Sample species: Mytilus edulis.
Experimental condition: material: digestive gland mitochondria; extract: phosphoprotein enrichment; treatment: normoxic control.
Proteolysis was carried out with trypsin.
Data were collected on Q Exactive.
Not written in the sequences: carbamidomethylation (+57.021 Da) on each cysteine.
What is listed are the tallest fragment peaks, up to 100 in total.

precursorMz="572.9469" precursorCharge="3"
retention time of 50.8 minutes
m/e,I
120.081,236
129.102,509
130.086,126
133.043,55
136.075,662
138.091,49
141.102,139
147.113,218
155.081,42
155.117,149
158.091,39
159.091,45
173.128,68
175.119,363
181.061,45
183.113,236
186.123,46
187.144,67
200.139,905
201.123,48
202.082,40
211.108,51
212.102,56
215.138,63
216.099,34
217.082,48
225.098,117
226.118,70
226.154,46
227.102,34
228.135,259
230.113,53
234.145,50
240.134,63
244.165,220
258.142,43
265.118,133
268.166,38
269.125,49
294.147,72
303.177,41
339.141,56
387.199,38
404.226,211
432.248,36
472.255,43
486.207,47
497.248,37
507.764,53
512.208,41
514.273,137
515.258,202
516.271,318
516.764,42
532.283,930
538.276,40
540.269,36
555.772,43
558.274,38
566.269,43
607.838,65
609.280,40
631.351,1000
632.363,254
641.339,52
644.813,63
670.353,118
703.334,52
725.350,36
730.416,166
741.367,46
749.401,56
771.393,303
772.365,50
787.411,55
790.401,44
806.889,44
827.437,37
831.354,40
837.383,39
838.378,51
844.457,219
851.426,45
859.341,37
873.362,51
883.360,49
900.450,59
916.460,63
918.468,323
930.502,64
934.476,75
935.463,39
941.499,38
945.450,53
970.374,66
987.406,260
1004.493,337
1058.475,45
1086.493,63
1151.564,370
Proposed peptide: NLNSHFCNVVQTQR (99%)
Mods: only the fixed ones
Monoisotopic mass: 1715.8162 Da
Matched intensity: 51%
Bonds covered: 11 of 13
Neutral mass: 1715.819 Da
What each peak is: 120.08 = imm(F), 133.04 = imm(C(cam)), 158.09 = y1-NH3, 175.12 = y1, 200.14 = a2, 202.08 = internal-NS, 211.11 = b2-NH3, 212.10 = internal-QT-H2O, 225.10 = internal-SH, 228.14 = b2, 230.11 = internal-QT, 303.18 = y2, 339.14 = internal-NSH, 387.20 = y3-NH3, 404.23 = y3, 486.21 = internal-NSHF, 514.27 = y4-H2O, 515.26 = y4-NH3, 532.28 = y4, 538.28 = a5, 566.27 = b5, 631.35 = y5, 644.81 = y10++, 730.42 = y6, 827.44 = y7-NH3, 844.46 = y7, 873.36 = b7, 970.37 = b8-NH3, 987.41 = b8, 1004.49 = y8, 1086.49 = b9, 1151.56 = y9